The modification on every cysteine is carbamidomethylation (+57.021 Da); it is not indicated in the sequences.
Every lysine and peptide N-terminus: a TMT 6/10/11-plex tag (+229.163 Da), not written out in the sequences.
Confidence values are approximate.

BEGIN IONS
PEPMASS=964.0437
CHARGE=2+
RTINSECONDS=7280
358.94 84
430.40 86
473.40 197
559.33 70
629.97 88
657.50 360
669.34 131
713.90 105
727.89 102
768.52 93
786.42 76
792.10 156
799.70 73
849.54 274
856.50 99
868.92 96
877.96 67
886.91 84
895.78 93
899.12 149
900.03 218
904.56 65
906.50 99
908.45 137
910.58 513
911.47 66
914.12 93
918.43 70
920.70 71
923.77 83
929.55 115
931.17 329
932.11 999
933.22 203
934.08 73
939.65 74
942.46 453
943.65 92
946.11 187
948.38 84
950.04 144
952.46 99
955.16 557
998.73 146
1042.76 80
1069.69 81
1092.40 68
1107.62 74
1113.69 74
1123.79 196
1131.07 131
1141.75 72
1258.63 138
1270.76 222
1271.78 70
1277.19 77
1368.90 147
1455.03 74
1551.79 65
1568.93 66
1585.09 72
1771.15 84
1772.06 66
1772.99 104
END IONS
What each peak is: 473.40: y2 +PK; 657.50: y4 +PS; 998.73: y7 +LVE; 1368.90: y11; 1585.09: y13 +SE; 430.40: b2 +LS; 559.33: b3 +E; 929.55: b7; 1042.76: b8 +L; 1141.75: b9 +V; 1270.76: b10 +E; 1455.03: b12 +PS; 1551.79: b13 +P; 768.52: y5-H2O; 1123.79: b9-H2O; 955.16: precursor-H2O(2+)
Hits:
1) LSEPGTDLVEPSPK [near certain]
Formula: C80[13C]8H145N17[15N]2O28
Theoretical neutral mass: 1926.0716 Da
Precursor mass error: +0.7 ppm
Share of listed intensity explained: 27%
Bond coverage: 9 of 13
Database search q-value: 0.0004
Protein's organism: Mus musculus
Measured neutral mass: 1926.073 Da
Residues whose order the peaks leave open: P4-D7, P11-S12

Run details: The material is from Mus musculus. Conditions of this sample: strain: NIH3T3; material: cell lysate; extract: biotinylated 20(S)-hydroxycholesterol probe pulldown; method: TMT10plex labelling, real-time search. Digested with trypsin. Fragmentation = CID. Low-resolution MS/MS; allow 0.5 m/z on fragment masses.